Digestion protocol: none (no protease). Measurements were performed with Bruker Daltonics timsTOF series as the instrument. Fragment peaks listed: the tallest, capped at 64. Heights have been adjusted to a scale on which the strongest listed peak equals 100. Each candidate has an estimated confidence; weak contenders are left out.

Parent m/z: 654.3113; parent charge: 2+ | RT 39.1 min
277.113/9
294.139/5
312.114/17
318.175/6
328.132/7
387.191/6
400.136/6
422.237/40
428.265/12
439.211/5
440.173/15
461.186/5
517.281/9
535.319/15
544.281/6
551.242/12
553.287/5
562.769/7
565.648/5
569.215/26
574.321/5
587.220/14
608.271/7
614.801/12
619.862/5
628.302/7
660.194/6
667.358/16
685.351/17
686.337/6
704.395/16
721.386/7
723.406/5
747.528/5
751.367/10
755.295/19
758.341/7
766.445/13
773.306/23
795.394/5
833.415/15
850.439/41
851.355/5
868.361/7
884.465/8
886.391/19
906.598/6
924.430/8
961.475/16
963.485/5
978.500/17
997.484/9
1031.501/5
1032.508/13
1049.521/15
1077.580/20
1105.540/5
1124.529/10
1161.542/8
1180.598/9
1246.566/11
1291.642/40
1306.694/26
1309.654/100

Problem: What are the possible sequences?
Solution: EEAQEWLKQF - 99%

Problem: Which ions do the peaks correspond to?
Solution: y2-NH3 = 277.11, y2 = 294.14, b3-H2O = 312.11, y3 = 422.24, WLK internal = 428.27, b4-H2O = 440.17, y4 = 535.32, b9-H2O++ = 562.77, b5-H2O = 569.22, b5 = 587.22, y5 = 721.39, b6-H2O = 755.30, b6 = 773.31, y6-NH3 = 833.42, y6 = 850.44, b7-H2O = 868.36, b7 = 886.39, y7-NH3 = 961.48, y7 = 978.50, y8-H2O = 1031.50, y8-NH3 = 1032.51, y8 = 1049.52, b9-H2O = 1124.53, y9-NH3 = 1161.54

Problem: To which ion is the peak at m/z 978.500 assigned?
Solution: The peak at m/z 978.500 comes from y7, that is, the last 7 residues (QEWLKQF), charge 1+.

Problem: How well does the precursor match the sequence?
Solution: Referenced to the computed m/z of 654.3170, the error is -8.6 ppm.

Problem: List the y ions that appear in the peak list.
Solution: y2, y3, y4, y5, y6, y7 and y8.

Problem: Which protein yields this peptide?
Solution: Ethylmalonyl-CoA decarboxylase (ECHDC1, Q9NTX5), residues 243 to 252.